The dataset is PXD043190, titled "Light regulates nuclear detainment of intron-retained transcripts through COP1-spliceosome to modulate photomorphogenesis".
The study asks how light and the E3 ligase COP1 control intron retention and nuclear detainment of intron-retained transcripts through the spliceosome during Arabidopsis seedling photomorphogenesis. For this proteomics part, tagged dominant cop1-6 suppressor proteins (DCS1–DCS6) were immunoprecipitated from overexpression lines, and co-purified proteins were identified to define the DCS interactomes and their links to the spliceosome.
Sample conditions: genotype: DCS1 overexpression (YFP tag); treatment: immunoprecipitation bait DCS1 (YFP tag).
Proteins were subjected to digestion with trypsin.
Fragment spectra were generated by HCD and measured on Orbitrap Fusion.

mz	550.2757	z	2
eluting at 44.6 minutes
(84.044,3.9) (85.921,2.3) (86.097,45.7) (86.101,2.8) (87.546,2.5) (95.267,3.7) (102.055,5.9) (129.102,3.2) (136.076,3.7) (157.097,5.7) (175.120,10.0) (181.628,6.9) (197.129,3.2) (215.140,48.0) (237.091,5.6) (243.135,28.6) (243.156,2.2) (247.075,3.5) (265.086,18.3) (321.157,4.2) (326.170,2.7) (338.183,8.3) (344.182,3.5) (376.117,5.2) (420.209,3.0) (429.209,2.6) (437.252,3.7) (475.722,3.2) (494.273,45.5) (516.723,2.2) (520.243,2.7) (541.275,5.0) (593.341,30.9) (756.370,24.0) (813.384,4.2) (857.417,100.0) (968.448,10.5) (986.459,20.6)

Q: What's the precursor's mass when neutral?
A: Computed: 1098.537 Da. Method: (m/z − 1.00728) × 2.

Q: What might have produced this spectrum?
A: {"LETM[+31.9898]VGVYR": "very likely"}

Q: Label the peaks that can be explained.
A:
* 84.044 = Imm-E-H2O
* 86.097 = Imm-L/I
* 102.055 = Imm-E
* 129.102 = int VG-CO
* 136.076 = Imm-Y
* 157.097 = int VG
* 175.120 = y1
* 215.140 = a2
* 237.091 = int TM[+31.9898]-CO
* 243.135 = b2
* 247.075 = int TM[+31.9898]-H2O
* 265.086 = int TM[+31.9898]
* 321.157 = y2-NH3
* 326.170 = b3-H2O
* 338.183 = y2
* 344.182 = b3
* 420.209 = y7-H2O++
* 429.209 = y7++
* 437.252 = y3
* 494.273 = y4
* 541.275 = parent-H2O++
* 593.341 = y5
* 756.370 = y6
* 857.417 = y7
* 968.448 = y8-H2O
* 986.459 = y8

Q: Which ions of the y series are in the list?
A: y1, y2, y3, y4, y5, y6, y7 and y8.